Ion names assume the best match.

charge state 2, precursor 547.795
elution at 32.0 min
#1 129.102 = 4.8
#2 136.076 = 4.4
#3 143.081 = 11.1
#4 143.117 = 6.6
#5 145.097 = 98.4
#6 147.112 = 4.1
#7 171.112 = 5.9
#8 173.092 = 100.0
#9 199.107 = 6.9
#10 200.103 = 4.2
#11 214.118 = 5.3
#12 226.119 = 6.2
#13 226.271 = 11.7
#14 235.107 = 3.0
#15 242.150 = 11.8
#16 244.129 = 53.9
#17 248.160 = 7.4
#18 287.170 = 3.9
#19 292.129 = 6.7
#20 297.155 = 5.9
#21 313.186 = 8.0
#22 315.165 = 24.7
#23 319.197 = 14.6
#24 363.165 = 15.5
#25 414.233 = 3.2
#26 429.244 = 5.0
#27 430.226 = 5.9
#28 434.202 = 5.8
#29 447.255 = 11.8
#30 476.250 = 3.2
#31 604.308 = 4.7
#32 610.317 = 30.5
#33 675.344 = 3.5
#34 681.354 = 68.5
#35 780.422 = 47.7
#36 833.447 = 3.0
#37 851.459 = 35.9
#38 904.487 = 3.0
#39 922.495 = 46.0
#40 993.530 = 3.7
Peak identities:
ion	m/z
y1 +K	147.112
y2 +T	248.160
y3 +A	319.197
y4 +Q	447.255
y5 +Y	610.317
y6 +A	681.354
y7 +V	780.422
y8 +A	851.459
y9 +A	922.495
y10 +A	993.530
b2 +TA	173.092
b3 +A	244.129
b4 +A	315.165
b5 +V	414.233
y1-H2O	129.102
y4-H2O	429.244
y4-NH3	430.226
y8-H2O	833.447
y9-H2O	904.487
b3-H2O	226.119
b4-H2O	297.155
a2	145.097
a4	287.170
int. AA	143.081
int. AV-CO	143.117
int. AV	171.112
int. QA	200.103
int. AAA	214.118
int. AY	235.107
int. AAV	242.150
int. YQ	292.129
int. AAAV	313.186
int. AYQ	363.165
int. AYQA	434.202
imm Y	136.076
Plausible peptides:
* TAAAVAYQATK | 99%
Mods: none
Chemical formula: C48H79N13O16
Monoisotopic mass: 1093.5768 Da
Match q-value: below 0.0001
Observed mass: 1093.575 Da
Residues the ladder does not order: none

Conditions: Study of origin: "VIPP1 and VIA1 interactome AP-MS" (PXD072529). Organisms in this study: Synechocystis sp. PCC 6803 and Chlamydomonas reinhardtii. The sample: extract: co-immunoprecipitation eluate, in-gel trypsin digest. The proteins underwent trypsin digestion. Fragmentation mode: HCD.